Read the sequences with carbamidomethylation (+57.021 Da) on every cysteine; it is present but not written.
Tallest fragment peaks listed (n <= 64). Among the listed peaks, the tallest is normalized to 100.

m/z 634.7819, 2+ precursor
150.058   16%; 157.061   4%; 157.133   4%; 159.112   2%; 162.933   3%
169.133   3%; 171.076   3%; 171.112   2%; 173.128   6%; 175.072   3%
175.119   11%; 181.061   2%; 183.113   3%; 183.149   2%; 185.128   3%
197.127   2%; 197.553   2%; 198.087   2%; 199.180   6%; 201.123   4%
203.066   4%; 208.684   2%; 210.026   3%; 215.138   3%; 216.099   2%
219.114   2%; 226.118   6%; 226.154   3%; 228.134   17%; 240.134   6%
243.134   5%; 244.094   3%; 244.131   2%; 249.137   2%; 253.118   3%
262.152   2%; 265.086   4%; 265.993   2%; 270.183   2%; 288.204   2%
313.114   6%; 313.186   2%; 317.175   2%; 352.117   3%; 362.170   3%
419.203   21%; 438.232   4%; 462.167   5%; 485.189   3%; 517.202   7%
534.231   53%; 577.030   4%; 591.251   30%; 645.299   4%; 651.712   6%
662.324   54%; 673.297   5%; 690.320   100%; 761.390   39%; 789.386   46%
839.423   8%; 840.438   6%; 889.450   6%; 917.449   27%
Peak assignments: 150.058 = y(1) | 265.086 = y(2) | 352.117 = y(3) | 419.203 = b(3) | 534.231 = b(4) | 591.251 = b(5) | 690.320 = b(6) | 789.386 = b(7) | 917.449 = b(8) | 462.167 = y(4)-H2O | 517.202 = b(4)-NH3 | 673.297 = b(6)-NH3 | 662.324 = a(6) | 761.390 = a(7) | 889.450 = a(8) | 175.072 = int(SD-CO) | 198.087 = int(QS-H2O) | 203.066 = int(SD) | 216.099 = int(QS) | 228.134 = int(VQ)
Top candidate: RFDDGVVQSDM
Chance of being right: 99%
Modifications: none
Monoisotopic mass: 1267.5503 Da
Mass error: -0.8 ppm
Share of listed intensity explained: 73%
Bonds covered: 8 of 10
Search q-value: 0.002
Neutral mass: 1267.549 Da
Termini: one end was not made by the enzyme

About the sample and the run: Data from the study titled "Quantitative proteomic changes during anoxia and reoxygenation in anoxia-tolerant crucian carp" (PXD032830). The sample: organism: Carassius carassius. Proteins were digested with trypsin. Which instrument? Q Exactive.